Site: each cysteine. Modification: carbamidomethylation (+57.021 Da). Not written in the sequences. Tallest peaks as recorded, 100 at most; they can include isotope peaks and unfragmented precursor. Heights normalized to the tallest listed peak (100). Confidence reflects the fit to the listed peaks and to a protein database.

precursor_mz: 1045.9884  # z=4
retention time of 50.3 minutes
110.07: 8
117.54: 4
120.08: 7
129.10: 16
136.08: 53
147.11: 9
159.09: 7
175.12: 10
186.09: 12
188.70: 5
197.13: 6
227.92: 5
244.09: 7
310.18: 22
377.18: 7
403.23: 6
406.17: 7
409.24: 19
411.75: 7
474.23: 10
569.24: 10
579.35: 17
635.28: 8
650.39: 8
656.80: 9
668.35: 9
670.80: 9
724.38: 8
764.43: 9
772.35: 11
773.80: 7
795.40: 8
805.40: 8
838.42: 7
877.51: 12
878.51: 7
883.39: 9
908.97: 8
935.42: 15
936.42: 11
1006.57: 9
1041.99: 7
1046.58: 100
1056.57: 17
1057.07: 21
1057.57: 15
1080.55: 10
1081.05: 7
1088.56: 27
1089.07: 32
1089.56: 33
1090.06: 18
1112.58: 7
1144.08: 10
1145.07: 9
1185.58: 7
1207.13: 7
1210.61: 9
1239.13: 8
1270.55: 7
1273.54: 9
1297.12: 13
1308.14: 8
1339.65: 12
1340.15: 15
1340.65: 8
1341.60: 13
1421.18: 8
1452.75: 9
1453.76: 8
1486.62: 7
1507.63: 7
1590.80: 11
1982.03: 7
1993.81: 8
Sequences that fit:
* TKNDGAGQYGYNAYSN(deam)GDQPVYNIHNSM(ox)VQLNAGIVYK - fair, 80%
* TKNDGAGQYGYNAYSNGDQ(deam)PVYNIHNSM(ox)VQLNAGIVYK - speculative, 10%
Observed mass: 4179.924 Da
Labelled peaks under the best match:
136.08 immonium Y
1089.56 y19²⁺ M+2
1089.07 y19²⁺ M+1
1088.56 y19²⁺
310.18 y2
1057.07 y19-CH4SO²⁺ M+1
409.24 y3
1090.06 y19²⁺ M+3
1056.57 y19-CH4SO²⁺
579.35 y5
129.10 y1-H2O
1057.57 y19-CH4SO²⁺ M+2
1340.15 y24²⁺ M+1
935.42 b9
877.51 y8
186.09 internal GQ
1339.65 y24²⁺
936.42 b9 M+1
772.35 b8
1144.08 y20-NH3²⁺
474.23 internal PVYN
764.43 y7
147.11 y1
670.80 b13²⁺
1452.75 y13
650.39 y6
110.07 immonium H
1340.65 y24²⁺ M+2
635.28 b12²⁺
1421.18 y25²⁺
724.38 internal PVYNIH
1453.76 y13 M+1
908.97 y16²⁺
377.18 internal VYN
1486.62 b14-NH3
878.51 y8 M+1
406.17 internal GQYG
244.09 internal DQ
197.13 internal PV

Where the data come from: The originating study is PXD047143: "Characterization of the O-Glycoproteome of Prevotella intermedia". Material from Prevotella intermedia ATCC 25611 = DSM 20706 was analysed. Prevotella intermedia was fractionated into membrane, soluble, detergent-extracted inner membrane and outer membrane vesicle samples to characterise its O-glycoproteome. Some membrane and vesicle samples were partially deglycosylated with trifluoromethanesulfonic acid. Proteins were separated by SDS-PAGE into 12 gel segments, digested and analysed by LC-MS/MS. Digested with trypsin. Instrument of acquisition: Orbitrap Fusion Lumos.